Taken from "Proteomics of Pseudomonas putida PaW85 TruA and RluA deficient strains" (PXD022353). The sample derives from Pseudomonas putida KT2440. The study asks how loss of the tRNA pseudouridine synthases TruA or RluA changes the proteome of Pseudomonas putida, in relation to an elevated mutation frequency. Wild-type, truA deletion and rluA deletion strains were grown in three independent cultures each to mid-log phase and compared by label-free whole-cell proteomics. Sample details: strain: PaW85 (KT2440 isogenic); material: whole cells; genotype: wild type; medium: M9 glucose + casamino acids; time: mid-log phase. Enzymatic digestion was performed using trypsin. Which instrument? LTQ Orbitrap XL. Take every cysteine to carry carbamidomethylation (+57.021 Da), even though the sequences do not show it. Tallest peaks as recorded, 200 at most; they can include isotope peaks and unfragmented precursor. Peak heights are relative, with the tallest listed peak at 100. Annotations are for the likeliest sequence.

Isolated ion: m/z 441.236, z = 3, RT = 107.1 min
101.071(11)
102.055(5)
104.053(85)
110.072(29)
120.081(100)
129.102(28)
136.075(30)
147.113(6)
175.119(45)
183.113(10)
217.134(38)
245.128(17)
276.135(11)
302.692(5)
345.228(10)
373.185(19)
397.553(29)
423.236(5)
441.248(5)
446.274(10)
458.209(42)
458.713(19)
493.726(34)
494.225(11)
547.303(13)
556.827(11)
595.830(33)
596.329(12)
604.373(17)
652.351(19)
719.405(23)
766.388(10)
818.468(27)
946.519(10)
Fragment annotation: Q immonium at 101.071 | M immonium at 104.053 | F immonium at 120.081 | y1-18 at 129.102 | y1 at 147.113 | int PF-28 at 217.134 | int PF at 245.128 | int FQ at 276.135 | y5^2 at 302.692 | int PFQ at 373.185 | y10^3 at 397.553 | y9^2 at 547.303 | y10^2 at 595.830 | y10^2 M+1 at 596.329 | y5 at 604.373 | y6 at 719.405 | y7 at 818.468 | y8 at 946.519
Likeliest peptide: MPFQVDSTLRK (high, 99%)
Mods: none | Molecular formula: C58H96N16O17S | Calculated monoisotopic mass: 1320.6860 Da | Explained intensity: 62% | Cleavages seen: 7 of 10 | Source protein: Propionyl-CoA:succinate CoA transferase (scpC, Q88RH5) | Location: 86-96 | Species: Pseudomonas putida | Observed mass: 1320.686 Da